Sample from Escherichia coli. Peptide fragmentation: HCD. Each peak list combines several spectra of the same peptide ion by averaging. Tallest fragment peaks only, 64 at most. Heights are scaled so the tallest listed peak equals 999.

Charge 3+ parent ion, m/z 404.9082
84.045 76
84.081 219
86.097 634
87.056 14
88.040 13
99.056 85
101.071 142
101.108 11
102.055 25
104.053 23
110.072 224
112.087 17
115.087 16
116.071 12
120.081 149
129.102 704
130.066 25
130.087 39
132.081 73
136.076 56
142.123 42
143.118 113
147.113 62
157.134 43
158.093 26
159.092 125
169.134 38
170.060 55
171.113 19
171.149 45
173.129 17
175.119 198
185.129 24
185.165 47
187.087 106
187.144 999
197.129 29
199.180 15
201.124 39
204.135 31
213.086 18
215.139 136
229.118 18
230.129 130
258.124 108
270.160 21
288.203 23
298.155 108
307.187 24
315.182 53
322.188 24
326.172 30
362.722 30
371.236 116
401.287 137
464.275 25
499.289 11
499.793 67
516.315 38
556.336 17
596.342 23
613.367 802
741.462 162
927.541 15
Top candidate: TLAWKPDIIR (firm, 99%)
PTMs: none | Formula: C57H93N15O14 | Explained intensity: 64% | Bond coverage: 9 of 9 | Residues the ladder does not order: none
Peak labels: 187.14 a2, 613.37 y5, 86.10 L/I immonium, 84.08 K-NH3 immonium, 175.12 y1, 741.46 y6, 401.29 y3, 215.14 b2, 230.13 internal AW-CO, 159.09 W immonium, 371.24 y6 2+, 258.12 internal AW, 499.79 y8 2+, 315.18 internal WK, 157.13 internal LA-CO, 201.12 internal DI-CO, 516.32 y4, 362.72 y6-NH3 2+, 326.17 internal PDI, 197.13 b2-H2O, 158.09 y1-NH3, 464.28 y7 2+, 185.13 internal LA, 307.19 y5 2+, 596.34 y5-NH3, 288.20 y2, 229.12 internal DI, 213.09 internal PD, 112.09 R-NH3 immonium, 556.34 y9 2+, 927.54 y7, 88.04 D immonium, 101.11 K immonium, 499.29 y4-NH3